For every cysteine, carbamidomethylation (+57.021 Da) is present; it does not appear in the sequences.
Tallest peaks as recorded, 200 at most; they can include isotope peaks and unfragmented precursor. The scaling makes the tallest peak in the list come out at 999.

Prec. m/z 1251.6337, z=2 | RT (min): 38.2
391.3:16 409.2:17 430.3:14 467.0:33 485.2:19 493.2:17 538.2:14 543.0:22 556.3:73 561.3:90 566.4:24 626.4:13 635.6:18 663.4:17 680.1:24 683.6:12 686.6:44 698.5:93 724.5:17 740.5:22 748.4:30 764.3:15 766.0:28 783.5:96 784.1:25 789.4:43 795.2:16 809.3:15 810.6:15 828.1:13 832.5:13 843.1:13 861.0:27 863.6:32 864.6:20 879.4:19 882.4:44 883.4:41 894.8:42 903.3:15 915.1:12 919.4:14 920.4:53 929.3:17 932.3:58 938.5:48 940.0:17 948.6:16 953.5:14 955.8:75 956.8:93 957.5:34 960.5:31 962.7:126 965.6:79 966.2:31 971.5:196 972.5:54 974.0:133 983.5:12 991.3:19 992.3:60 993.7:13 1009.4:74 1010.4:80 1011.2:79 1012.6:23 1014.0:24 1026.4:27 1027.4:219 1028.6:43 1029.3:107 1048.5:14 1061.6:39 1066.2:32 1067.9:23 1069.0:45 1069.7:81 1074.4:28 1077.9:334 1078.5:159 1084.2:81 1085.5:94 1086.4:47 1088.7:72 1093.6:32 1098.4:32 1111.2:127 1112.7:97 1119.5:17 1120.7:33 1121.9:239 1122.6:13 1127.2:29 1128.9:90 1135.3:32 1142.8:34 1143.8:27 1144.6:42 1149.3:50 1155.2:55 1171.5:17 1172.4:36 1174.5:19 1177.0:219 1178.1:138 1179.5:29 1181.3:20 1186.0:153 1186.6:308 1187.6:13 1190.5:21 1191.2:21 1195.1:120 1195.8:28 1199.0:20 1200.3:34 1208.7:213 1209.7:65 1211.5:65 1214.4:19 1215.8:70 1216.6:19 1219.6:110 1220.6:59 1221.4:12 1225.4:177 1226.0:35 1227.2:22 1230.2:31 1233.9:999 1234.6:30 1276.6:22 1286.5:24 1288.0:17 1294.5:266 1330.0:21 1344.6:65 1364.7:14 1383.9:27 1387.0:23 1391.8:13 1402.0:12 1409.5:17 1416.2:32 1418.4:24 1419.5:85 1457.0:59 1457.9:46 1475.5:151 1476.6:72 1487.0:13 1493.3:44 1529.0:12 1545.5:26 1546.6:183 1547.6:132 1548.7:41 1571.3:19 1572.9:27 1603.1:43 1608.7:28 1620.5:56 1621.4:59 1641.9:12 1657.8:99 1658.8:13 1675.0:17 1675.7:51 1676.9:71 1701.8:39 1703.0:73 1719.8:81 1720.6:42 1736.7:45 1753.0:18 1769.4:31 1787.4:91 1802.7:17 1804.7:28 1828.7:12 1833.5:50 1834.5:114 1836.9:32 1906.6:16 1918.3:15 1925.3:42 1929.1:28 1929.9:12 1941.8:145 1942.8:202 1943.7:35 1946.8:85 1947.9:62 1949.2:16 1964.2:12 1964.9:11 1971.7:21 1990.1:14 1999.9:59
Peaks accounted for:
  556.3 y5
  783.5 y7 +NL
  882.4 y8 +V
  1010.4 y9 +K
  1111.2 y10 +T
  1208.7 y11 +P
  1546.6 y15
  1675.7 y16 +E
  1804.7 y17 +E
  1941.8 y18 +H
  971.5 y18++
  1029.3 y19++ +D
  561.3 b5
  698.5 b6 +H
  1027.4 b9 +EEA
  1084.2 b10 +G
  1294.5 b12 +PL
  1620.5 b15 +PTK
  1719.8 b16 +V
  1946.8 b18 +NL
  974.0 b18++
  1077.9 b20++ +AH
  1186.0 b22++ +SE
  992.3 y9-H2O
  1190.5 y11-H2O
  1657.8 y16-H2O
  543.0 b5-H2O
  680.1 b6-H2O
  1066.2 b10-H2O
  1701.8 b16-H2O
  1999.9 b19-H2O
  1475.5 b14-NH3 or y14
  1209.7 y11 13C
  1547.6 y15 13C
  1621.4 b15 13C
  1720.6 b16 13C
  1942.8 y18 13C
  1947.9 b18 13C
Best candidate: SKTEDHEEAGPLPTKVNLAHSEI (confidence 99%)
Chemical formula: C107H172N30O39
Intensity explained: 35%
Backbone bonds with an ion: 15 of 22
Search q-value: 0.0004
Protein: Transmembrane protein 59 (TMEM59, Q9BXS4)
Residues: 301-323
Organism: Homo sapiens
Precursor neutral mass: 2501.253 Da
Residues the ladder does not order: S1-E4, P11-L12, N17-L18, A19-H20, S21-E22

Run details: Material from Homo sapiens was analysed. Recorded for this sample: material: cultured cells; health: colorectal cancer; mixed cell lines: SW480 (non-metastatic) and SW620 (metastatic). The proteins underwent trypsin digestion. Source instrument: LTQ Orbitrap Velos. Fragment m/z values are accurate only to about 0.5.